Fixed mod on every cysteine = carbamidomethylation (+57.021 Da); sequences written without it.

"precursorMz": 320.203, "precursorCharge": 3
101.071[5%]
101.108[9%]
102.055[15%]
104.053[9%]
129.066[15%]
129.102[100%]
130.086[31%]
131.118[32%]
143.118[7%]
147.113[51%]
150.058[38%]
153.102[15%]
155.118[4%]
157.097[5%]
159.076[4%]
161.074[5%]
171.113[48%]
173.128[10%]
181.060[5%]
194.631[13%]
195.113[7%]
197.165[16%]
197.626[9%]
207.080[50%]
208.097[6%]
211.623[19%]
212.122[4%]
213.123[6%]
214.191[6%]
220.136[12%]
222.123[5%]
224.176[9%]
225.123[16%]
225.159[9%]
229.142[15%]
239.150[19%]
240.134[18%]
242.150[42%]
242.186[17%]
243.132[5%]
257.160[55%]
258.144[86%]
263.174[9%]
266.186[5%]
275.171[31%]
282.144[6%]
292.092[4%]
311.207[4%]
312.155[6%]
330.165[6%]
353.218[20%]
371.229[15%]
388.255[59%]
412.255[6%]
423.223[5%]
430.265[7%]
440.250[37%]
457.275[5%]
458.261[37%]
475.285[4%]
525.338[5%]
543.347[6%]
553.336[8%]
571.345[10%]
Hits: {"KLESIIQK": "confident, 99%"}
Monoisotopic mass: 957.5859 Da; Stretches of unproven order: K1-L2
What each peak is:
- imm(Q), 101.071
- a1+, 101.108
- imm(E), 102.055
- y1-H2O+, 129.102
- y1-NH3+, 130.086
- y1+, 147.113
- y3++, 194.631
- a2+, 214.191
- b2-H2O+, 224.176
- b2-NH3+, 225.159
- b2+, 242.186
- y2-H2O+, 257.160
- y2-NH3+, 258.144
- y2+, 275.171
- int(LES-H2O), 312.155
- int(LES), 330.165
- b3-H2O+, 353.218
- b3+, 371.229
- y3+, 388.255
- a4+, 430.265
- b4-H2O+, 440.250
- b4+, 458.261
- a5+, 543.347
- b5-H2O+, 553.336
- b5+, 571.345

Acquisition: Digested with trypsin. Fragment spectra were generated by HCD and measured on Q Exactive HF.